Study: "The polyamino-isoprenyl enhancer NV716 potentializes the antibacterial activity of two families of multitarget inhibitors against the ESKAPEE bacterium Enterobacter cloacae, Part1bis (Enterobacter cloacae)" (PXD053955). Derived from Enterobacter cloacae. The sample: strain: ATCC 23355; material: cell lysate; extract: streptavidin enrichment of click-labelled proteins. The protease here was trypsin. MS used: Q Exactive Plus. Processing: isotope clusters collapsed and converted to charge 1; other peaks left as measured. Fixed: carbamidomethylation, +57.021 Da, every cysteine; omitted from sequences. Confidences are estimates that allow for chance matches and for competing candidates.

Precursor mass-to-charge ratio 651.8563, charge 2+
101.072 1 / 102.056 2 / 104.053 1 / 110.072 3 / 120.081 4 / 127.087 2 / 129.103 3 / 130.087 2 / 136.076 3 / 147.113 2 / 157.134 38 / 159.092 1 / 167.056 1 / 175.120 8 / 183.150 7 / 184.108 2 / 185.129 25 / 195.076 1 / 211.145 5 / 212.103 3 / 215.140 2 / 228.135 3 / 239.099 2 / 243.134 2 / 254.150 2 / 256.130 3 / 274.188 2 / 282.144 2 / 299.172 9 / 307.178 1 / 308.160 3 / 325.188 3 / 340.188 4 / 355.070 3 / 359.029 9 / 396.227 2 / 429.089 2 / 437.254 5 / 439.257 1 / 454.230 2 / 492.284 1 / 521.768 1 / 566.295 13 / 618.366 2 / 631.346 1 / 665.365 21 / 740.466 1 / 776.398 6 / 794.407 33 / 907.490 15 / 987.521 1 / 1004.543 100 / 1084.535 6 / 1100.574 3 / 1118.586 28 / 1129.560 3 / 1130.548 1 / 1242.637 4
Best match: AINPLEVEYVR
Probability correct: 99%
Lower-ranked matches: none
Mods: none | Molecular formula: C59H95N15O18 | Error: +0.1 ppm | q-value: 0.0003 | Precursor neutral mass: 1301.698 Da | Residues whose order the peaks leave open: A1-I2
Assignments: 175.120 (y1); 274.188 (y2); 437.254 (y3); 566.295 (y4); 665.365 (y5); 794.407 (y6); 907.490 (y7); 1004.543 (y8); 1118.586 (y9); 185.129 (b2); 299.172 (b3); 396.227 (b4); 776.398 (y6-H2O); 987.521 (y8-NH3); 1100.574 (y9-H2O); 282.144 (b3-NH3); 492.284 (b5-NH3); 157.134 (a2); 183.150 (int. PL-CO); 184.108 (int. NP-CO); 211.145 (int. PL); 212.103 (int. NP); 215.140 (int. LE-CO); 228.135 (int. IN); 243.134 (int. LE); 325.188 (int. INP); 340.188 (int. PLE); 439.257 (int. PLEV); 454.230 (int. NPLE); 102.056 (Imm-E); 136.076 (Imm-Y)